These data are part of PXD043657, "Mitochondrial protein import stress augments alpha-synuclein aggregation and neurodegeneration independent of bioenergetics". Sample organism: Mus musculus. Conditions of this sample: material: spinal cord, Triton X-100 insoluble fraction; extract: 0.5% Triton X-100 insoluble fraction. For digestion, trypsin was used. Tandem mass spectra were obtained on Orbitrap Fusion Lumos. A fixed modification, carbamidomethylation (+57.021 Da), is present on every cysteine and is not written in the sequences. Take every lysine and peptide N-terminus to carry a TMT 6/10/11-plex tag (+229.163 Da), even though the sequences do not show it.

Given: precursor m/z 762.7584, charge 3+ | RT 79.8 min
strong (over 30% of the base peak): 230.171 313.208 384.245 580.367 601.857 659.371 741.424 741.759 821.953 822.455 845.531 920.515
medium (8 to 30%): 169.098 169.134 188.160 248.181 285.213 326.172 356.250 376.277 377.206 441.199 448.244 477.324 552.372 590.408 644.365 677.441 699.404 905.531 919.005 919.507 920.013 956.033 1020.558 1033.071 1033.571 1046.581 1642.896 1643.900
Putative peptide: M[+15.9949]APVPLDDSNRPASLTK - confident
Formula: C93[13C]8H170N24[15N]2O31S; Calculated mass: 2285.2455 Da; Error: +3.4 ppm; Intensity explained: 64%; Backbone bonds with an ion: 11 of 16; Order not fixed by the main ion series: P3-V4, L6-D7, S9-R11, P12-A13
Peak identities:
230.171,tag ion
326.172,int(PLD)
376.277,y1
377.206,b1
384.245,b2-CH4SO
441.199,int(PLDD)
448.244,b2
477.324,y2
580.367,b4-CH4SO
590.408,y3
601.857,y9²⁺
644.365,b4
659.371,y10²⁺
677.441,y4
741.424,b5
821.953,y13²⁺
822.455,y13²⁺ iso1
845.531,y6
905.531,b7-CH4SO
920.013,y15²⁺
920.515,y15²⁺ iso1
1020.558,b8-CH4SO
1642.896,y13
1643.900,y13 iso1